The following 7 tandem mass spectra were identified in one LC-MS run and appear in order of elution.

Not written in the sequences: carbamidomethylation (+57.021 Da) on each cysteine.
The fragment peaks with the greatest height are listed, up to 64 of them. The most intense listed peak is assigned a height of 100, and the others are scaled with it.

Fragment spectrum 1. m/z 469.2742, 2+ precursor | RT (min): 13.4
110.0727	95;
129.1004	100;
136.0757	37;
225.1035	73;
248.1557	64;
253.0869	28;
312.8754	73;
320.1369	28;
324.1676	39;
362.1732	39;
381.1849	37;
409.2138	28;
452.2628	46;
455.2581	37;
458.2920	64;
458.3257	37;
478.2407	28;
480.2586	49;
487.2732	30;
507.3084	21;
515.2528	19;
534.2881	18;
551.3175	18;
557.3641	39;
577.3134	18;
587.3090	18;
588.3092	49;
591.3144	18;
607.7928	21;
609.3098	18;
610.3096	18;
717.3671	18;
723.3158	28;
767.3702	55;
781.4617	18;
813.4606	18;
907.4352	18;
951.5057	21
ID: GVSHVPITK, probability 99%
Mods: none; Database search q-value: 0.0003; Protein: Golgi associated RAB2 interactor family member 4 (Garin4, B7XG49)
Fragment ions:
110.0727	95 <immonium H>;
129.1004	100 <a2>;
136.0757	37 <?>;
225.1035	73 <?>;
248.1557	64 <y2>;
253.0869	28 <?>;
312.8754	73 <?>;
320.1369	28 <?>;
324.1676	39 <int. VSH>;
362.1732	39 <?>;
381.1849	37 <b4>;
409.2138	28 <?>;
452.2628	46 <a5>;
455.2581	37 <?>;
458.2920	64 <y4>;
458.3257	37 <?>;
478.2407	28 <?>;
480.2586	49 <b5>;
487.2732	30 <?>;
507.3084	21 <?>;
515.2528	19 <?>;
534.2881	18 <?>;
551.3175	18 <?>;
557.3641	39 <y5>;
577.3134	18 <b6>;
587.3090	18 <?>;
588.3092	49 <?>;
591.3144	18 <?>;
607.7928	21 <?>;
609.3098	18 <?>;
610.3096	18 <?>;
717.3671	18 <?>;
723.3158	28 <?>;
767.3702	55 <?>;
781.4617	18 <y7>;
813.4606	18 <?>;
907.4352	18 <?>;
951.5057	21 <?>

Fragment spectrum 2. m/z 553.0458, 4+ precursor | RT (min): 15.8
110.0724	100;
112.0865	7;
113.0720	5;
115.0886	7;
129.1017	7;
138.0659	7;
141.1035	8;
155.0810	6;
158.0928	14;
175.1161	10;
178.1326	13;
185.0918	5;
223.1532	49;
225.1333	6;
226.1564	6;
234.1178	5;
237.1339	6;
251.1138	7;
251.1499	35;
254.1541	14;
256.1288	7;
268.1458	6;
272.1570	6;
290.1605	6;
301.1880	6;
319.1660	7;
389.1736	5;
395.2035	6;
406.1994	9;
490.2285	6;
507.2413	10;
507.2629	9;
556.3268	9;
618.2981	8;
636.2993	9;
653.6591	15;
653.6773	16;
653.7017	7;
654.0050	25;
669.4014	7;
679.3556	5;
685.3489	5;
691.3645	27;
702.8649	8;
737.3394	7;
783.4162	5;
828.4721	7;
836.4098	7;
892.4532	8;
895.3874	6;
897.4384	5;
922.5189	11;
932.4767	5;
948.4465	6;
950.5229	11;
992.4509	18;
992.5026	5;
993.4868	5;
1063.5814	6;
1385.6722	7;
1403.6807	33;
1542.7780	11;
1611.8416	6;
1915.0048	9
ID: HLGTLQRPASRPGTTETSSGR, probability 90%
Mods: none; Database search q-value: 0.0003; Protein: Vinexin (Sorbs3, Q9R1Z8)
Fragment ions:
110.0724	100 <immonium H>;
112.0865	7 <immonium R-NH3>;
113.0720	5 <?>;
115.0886	7 <?>;
129.1017	7 <?>;
138.0659	7 <?>;
141.1035	8 <?>;
155.0810	6 <int. PG>;
158.0928	14 <y1-NH3>;
175.1161	10 <y1>;
178.1326	13 <?>;
185.0918	5 <?>;
223.1532	49 <a2>;
225.1333	6 <?>;
226.1564	6 <?>;
234.1178	5 <?>;
237.1339	6 <?>;
251.1138	7 <?>;
251.1499	35 <b2>;
254.1541	14 <?>;
256.1288	7 <int. PAS>;
268.1458	6 <?>;
272.1570	6 <int. LGT>;
290.1605	6 <b3-H2O>;
301.1880	6 <?>;
319.1660	7 <?>;
389.1736	5 <y4-NH3>;
395.2035	6 <?>;
406.1994	9 <y4>;
490.2285	6 <y5-NH3>;
507.2413	10 <?>;
507.2629	9 <?>;
556.3268	9 <?>;
618.2981	8 <y12²⁺>;
636.2993	9 <y6>;
653.6591	15 <?>;
653.6773	16 <y19³⁺>;
653.7017	7 <?>;
654.0050	25 <?>;
669.4014	7 <?>;
679.3556	5 <?>;
685.3489	5 <?>;
691.3645	27 <y20³⁺>;
702.8649	8 <?>;
737.3394	7 <y7>;
783.4162	5 <?>;
828.4721	7 <?>;
836.4098	7 <?>;
892.4532	8 <y17-NH3²⁺>;
895.3874	6 <?>;
897.4384	5 <?>;
922.5189	11 <?>;
932.4767	5 <?>;
948.4465	6 <?>;
950.5229	11 <?>;
992.4509	18 <y10>;
992.5026	5 <?>;
993.4868	5 <?>;
1063.5814	6 <?>;
1385.6722	7 <y14-H2O>;
1403.6807	33 <y14>;
1542.7780	11 <y15-NH3>;
1611.8416	6 <?>;
1915.0048	9 <?>

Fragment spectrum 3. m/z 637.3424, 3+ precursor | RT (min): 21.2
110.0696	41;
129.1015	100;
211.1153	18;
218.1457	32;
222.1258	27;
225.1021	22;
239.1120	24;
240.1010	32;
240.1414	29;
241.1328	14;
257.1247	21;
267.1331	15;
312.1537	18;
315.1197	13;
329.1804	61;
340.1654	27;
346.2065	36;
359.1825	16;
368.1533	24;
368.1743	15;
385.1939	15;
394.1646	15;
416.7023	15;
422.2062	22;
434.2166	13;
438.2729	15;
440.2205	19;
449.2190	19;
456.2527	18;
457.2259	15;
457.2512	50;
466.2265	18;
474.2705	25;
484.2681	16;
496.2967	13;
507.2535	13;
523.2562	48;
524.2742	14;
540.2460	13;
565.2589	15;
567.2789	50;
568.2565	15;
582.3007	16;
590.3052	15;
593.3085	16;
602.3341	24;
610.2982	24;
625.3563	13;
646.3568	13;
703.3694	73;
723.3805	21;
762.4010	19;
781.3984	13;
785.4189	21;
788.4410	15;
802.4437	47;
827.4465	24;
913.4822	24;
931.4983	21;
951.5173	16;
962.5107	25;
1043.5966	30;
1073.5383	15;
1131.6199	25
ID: EKGNLTHSLQVTQQQAK, probability 90%
Mods: none; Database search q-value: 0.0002; Protein: Rootletin (Crocc, Q8CJ40)
Fragment ions:
110.0696	41 <immonium H>;
129.1015	100 <y1-H2O>;
211.1153	18 <?>;
218.1457	32 <y2>;
222.1258	27 <?>;
225.1021	22 <?>;
239.1120	24 <?>;
240.1010	32 <?>;
240.1414	29 <?>;
241.1328	14 <?>;
257.1247	21 <?>;
267.1331	15 <?>;
312.1537	18 <?>;
315.1197	13 <?>;
329.1804	61 <y3-NH3>;
340.1654	27 <?>;
346.2065	36 <y3>;
359.1825	16 <?>;
368.1533	24 <?>;
368.1743	15 <?>;
385.1939	15 <?>;
394.1646	15 <?>;
416.7023	15 <?>;
422.2062	22 <?>;
434.2166	13 <b8²⁺>;
438.2729	15 <?>;
440.2205	19 <?>;
449.2190	19 <?>;
456.2527	18 <y4-H2O>;
457.2259	15 <?>;
457.2512	50 <?>;
466.2265	18 <?>;
474.2705	25 <y4>;
484.2681	16 <?>;
496.2967	13 <?>;
507.2535	13 <?>;
523.2562	48 <?>;
524.2742	14 <b5-H2O>;
540.2460	13 <?>;
565.2589	15 <?>;
567.2789	50 <?>;
568.2565	15 <?>;
582.3007	16 <?>;
590.3052	15 <?>;
593.3085	16 <?>;
602.3341	24 <y5>;
610.2982	24 <?>;
625.3563	13 <?>;
646.3568	13 <?>;
703.3694	73 <y6>;
723.3805	21 <?>;
762.4010	19 <b7-H2O>;
781.3984	13 <?>;
785.4189	21 <y7-NH3>;
788.4410	15 <?>;
802.4437	47 <y7>;
827.4465	24 <?>;
913.4822	24 <y8-NH3>;
931.4983	21 <?>;
951.5173	16 <?>;
962.5107	25 <b9-H2O>;
1043.5966	30 <y9>;
1073.5383	15 <?>;
1131.6199	25 <?>

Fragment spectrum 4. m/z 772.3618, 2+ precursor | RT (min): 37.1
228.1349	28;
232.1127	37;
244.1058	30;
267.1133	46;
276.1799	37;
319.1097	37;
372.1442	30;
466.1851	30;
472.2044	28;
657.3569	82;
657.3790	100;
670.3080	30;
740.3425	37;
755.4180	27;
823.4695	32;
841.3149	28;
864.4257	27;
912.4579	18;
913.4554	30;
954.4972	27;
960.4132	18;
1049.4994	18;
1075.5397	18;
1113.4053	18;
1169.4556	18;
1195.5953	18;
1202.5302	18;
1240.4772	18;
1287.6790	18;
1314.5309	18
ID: NLNCEAGSLLCHR, probability 90%
Mods: only the fixed ones; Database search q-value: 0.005; Protein: Dual specificity testis-specific protein kinase 1 (Tesk1, O70146)
Fragment ions:
228.1349	28 <b2>;
232.1127	37 <?>;
244.1058	30 <?>;
267.1133	46 <?>;
276.1799	37 <?>;
319.1097	37 <?>;
372.1442	30 <?>;
466.1851	30 <?>;
472.2044	28 <y3>;
657.3569	82 <?>;
657.3790	100 <?>;
670.3080	30 <?>;
740.3425	37 <?>;
755.4180	27 <?>;
823.4695	32 <?>;
841.3149	28 <?>;
864.4257	27 <?>;
912.4579	18 <?>;
913.4554	30 <y8>;
954.4972	27 <?>;
960.4132	18 <?>;
1049.4994	18 <?>;
1075.5397	18 <?>;
1113.4053	18 <?>;
1169.4556	18 <?>;
1195.5953	18 <?>;
1202.5302	18 <y10>;
1240.4772	18 <?>;
1287.6790	18 <?>;
1314.5309	18 <?>

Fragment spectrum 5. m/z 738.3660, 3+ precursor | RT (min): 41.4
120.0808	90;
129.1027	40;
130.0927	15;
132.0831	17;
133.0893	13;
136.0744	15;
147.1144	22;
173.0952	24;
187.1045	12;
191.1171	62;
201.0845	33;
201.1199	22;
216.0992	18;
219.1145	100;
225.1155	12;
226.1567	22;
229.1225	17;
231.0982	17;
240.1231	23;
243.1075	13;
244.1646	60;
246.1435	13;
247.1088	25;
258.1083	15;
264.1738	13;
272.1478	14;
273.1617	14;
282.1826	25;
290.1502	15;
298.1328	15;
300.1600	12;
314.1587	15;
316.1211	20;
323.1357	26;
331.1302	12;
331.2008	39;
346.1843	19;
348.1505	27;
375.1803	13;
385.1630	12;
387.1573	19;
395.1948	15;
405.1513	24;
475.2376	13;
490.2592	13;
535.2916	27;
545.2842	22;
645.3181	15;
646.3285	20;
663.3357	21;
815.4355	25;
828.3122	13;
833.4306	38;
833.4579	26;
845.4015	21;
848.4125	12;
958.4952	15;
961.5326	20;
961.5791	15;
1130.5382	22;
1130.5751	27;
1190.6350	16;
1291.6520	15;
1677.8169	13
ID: AFAEVSSTETNDKGLQGFSPK, probability 99%
Mods: none; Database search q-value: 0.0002; Protein: Kinesin-like protein KIF15 (Kif15, Q6P9L6)
Fragment ions:
120.0808	90 <immonium F>;
129.1027	40 <y1-H2O>;
130.0927	15 <?>;
132.0831	17 <?>;
133.0893	13 <?>;
136.0744	15 <?>;
147.1144	22 <y1>;
173.0952	24 <?>;
187.1045	12 <?>;
191.1171	62 <a2>;
201.0845	33 <?>;
201.1199	22 <?>;
216.0992	18 <?>;
219.1145	100 <b2>;
225.1155	12 <?>;
226.1567	22 <y2-H2O>;
229.1225	17 <?>;
231.0982	17 <?>;
240.1231	23 <?>;
243.1075	13 <?>;
244.1646	60 <y2>;
246.1435	13 <?>;
247.1088	25 <?>;
258.1083	15 <?>;
264.1738	13 <?>;
272.1478	14 <?>;
273.1617	14 <?>;
282.1826	25 <?>;
290.1502	15 <b3>;
298.1328	15 <?>;
300.1600	12 <?>;
314.1587	15 <?>;
316.1211	20 <?>;
323.1357	26 <?>;
331.1302	12 <?>;
331.2008	39 <y3>;
346.1843	19 <?>;
348.1505	27 <?>;
375.1803	13 <?>;
385.1630	12 <?>;
387.1573	19 <?>;
395.1948	15 <?>;
405.1513	24 <?>;
475.2376	13 <?>;
490.2592	13 <?>;
535.2916	27 <y5>;
545.2842	22 <?>;
645.3181	15 <?>;
646.3285	20 <y12²⁺>;
663.3357	21 <y6>;
815.4355	25 <y8-H2O>;
828.3122	13 <?>;
833.4306	38 <?>;
833.4579	26 <y8>;
845.4015	21 <?>;
848.4125	12 <y16²⁺>;
958.4952	15 <?>;
961.5326	20 <y9>;
961.5791	15 <?>;
1130.5382	22 <?>;
1130.5751	27 <?>;
1190.6350	16 <y11>;
1291.6520	15 <y12>;
1677.8169	13 <y16-H2O>

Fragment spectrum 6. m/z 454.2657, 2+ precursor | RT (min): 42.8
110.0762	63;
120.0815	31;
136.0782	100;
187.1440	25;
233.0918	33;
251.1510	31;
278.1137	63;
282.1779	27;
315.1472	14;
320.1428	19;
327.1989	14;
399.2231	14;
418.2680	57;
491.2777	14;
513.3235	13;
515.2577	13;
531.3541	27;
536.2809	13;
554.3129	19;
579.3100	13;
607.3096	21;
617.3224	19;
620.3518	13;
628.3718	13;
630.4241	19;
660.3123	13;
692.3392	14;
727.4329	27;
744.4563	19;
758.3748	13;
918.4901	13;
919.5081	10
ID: YNVLSLAK, probability 98%
Mods: none; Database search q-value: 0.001; Protein: Acrosin-binding protein (Acrbp, Q3V140)
Fragment ions:
110.0762	63 <?>;
120.0815	31 <?>;
136.0782	100 <immonium Y>;
187.1440	25 <?>;
233.0918	33 <?>;
251.1510	31 <?>;
278.1137	63 <b2>;
282.1779	27 <?>;
315.1472	14 <?>;
320.1428	19 <?>;
327.1989	14 <?>;
399.2231	14 <?>;
418.2680	57 <y4>;
491.2777	14 <?>;
513.3235	13 <?>;
515.2577	13 <?>;
531.3541	27 <y5>;
536.2809	13 <?>;
554.3129	19 <?>;
579.3100	13 <?>;
607.3096	21 <?>;
617.3224	19 <?>;
620.3518	13 <?>;
628.3718	13 <?>;
630.4241	19 <y6>;
660.3123	13 <?>;
692.3392	14 <?>;
727.4329	27 <y7-NH3>;
744.4563	19 <y7>;
758.3748	13 <?>;
918.4901	13 <?>;
919.5081	10 <?>

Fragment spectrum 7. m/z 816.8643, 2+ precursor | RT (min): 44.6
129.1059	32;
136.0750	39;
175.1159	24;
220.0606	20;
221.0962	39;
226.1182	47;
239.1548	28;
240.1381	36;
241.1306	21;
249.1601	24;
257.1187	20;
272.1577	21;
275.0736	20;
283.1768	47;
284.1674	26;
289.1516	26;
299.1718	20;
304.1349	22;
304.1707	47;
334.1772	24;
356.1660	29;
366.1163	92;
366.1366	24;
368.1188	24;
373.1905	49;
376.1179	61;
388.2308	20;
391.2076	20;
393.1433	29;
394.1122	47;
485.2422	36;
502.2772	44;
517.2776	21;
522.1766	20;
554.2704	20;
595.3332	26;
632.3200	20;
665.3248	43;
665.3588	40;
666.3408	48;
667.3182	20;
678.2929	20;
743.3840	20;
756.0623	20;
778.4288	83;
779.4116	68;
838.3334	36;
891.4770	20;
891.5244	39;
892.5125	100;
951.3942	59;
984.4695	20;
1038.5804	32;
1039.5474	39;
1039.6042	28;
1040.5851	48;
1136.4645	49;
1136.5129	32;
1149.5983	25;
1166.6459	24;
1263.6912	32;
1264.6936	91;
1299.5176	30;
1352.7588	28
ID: GYLYGQLCCVDER, probability 90%
Mods: only the fixed ones; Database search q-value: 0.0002; Protein: Isoform PLEC-1G of Plectin (Plec, Q9QXS1-14)
Fragment ions:
129.1059	32 <?>;
136.0750	39 <immonium Y>;
175.1159	24 <y1>;
220.0606	20 <?>;
221.0962	39 <b2>;
226.1182	47 <?>;
239.1548	28 <?>;
240.1381	36 <?>;
241.1306	21 <?>;
249.1601	24 <?>;
257.1187	20 <?>;
272.1577	21 <?>;
275.0736	20 <?>;
283.1768	47 <?>;
284.1674	26 <?>;
289.1516	26 <?>;
299.1718	20 <?>;
304.1349	22 <?>;
304.1707	47 <?>;
334.1772	24 <b3>;
356.1660	29 <?>;
366.1163	92 <?>;
366.1366	24 <?>;
368.1188	24 <?>;
373.1905	49 <?>;
376.1179	61 <?>;
388.2308	20 <?>;
391.2076	20 <?>;
393.1433	29 <?>;
394.1122	47 <?>;
485.2422	36 <?>;
502.2772	44 <?>;
517.2776	21 <?>;
522.1766	20 <?>;
554.2704	20 <b5>;
595.3332	26 <?>;
632.3200	20 <?>;
665.3248	43 <?>;
665.3588	40 <?>;
666.3408	48 <?>;
667.3182	20 <?>;
678.2929	20 <y5>;
743.3840	20 <?>;
756.0623	20 <?>;
778.4288	83 <?>;
779.4116	68 <?>;
838.3334	36 <y6>;
891.4770	20 <?>;
891.5244	39 <?>;
892.5125	100 <?>;
951.3942	59 <y7>;
984.4695	20 <?>;
1038.5804	32 <?>;
1039.5474	39 <?>;
1039.6042	28 <?>;
1040.5851	48 <?>;
1136.4645	49 <y9>;
1136.5129	32 <?>;
1149.5983	25 <?>;
1166.6459	24 <?>;
1263.6912	32 <?>;
1264.6936	91 <?>;
1299.5176	30 <?>;
1352.7588	28 <?>

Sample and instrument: Material from Mus musculus was analysed. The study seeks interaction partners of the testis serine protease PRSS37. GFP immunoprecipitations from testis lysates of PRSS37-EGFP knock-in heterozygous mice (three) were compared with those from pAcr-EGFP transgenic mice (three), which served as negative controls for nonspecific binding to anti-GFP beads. Sample details: material: testis; genotype: PRSS37-EGFP knock-in heterozygous; extract: anti-GFP immunoprecipitation. The peptides result from digestion with trypsin. Instrument used: TripleTOF 5600.